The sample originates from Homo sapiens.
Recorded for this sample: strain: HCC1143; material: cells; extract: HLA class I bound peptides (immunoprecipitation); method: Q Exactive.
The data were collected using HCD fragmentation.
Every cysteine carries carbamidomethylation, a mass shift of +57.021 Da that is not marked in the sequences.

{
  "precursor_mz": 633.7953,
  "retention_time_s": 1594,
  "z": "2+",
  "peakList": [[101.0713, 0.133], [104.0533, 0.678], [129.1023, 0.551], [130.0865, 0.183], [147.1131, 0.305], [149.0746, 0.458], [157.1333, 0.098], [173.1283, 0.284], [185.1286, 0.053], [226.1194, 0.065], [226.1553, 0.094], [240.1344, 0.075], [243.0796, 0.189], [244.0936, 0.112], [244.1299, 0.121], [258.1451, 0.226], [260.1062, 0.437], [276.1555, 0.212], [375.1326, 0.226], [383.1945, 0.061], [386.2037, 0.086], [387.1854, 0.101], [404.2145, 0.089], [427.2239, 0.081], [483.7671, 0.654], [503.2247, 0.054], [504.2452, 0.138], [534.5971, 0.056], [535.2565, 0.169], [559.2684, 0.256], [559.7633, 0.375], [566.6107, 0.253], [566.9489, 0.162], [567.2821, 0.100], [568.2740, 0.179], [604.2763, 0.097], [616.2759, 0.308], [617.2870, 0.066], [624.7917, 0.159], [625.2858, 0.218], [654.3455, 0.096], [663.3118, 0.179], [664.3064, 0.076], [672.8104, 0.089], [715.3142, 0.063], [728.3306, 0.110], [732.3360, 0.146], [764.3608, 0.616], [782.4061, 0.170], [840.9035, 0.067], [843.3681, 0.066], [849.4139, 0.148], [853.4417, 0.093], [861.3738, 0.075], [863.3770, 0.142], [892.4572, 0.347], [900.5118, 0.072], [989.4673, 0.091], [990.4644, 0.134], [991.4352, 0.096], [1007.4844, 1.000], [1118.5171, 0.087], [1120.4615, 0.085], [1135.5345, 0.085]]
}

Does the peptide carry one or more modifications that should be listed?
No modifications to list.

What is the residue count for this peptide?
Number of residues: 10.

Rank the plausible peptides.
MQDKTQMQEK
Certainty: 99%

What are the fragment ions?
{"147.1131": "y1", "276.1555": "y2", "404.2145": "y3", "535.2565": "y4", "663.3118": "y5", "764.3608": "y6", "892.4572": "y7", "1007.4844": "y8", "504.2452": "y8^2+", "1135.5345": "y9", "568.2740": "y9^2+", "260.1062": "b2", "375.1326": "b3", "503.2247": "b4", "604.2763": "b5", "732.3360": "b6", "863.3770": "b7", "991.4352": "b8", "129.1023": "y1-18", "130.0865": "y1-17", "258.1451": "y2-18", "386.2037": "y3-18", "387.1854": "y3-17", "989.4673": "y8-18", "990.4644": "y8-17", "1118.5171": "y9-17", "559.2684": "y9-18^2+", "559.7633": "y9-17^2+", "243.0796": "b2-17", "715.3142": "b6-17", "624.7917": "precursor-18^2+", "625.2858": "precursor-17^2+", "244.0936": "internal-QD", "244.1299": "internal-DK", "101.0713": "immonium Q", "104.0533": "immonium M"}

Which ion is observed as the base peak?
Identity of m/z 1007.4844: y8 - the last 8 residues (DKTQMQEK), charge 1+.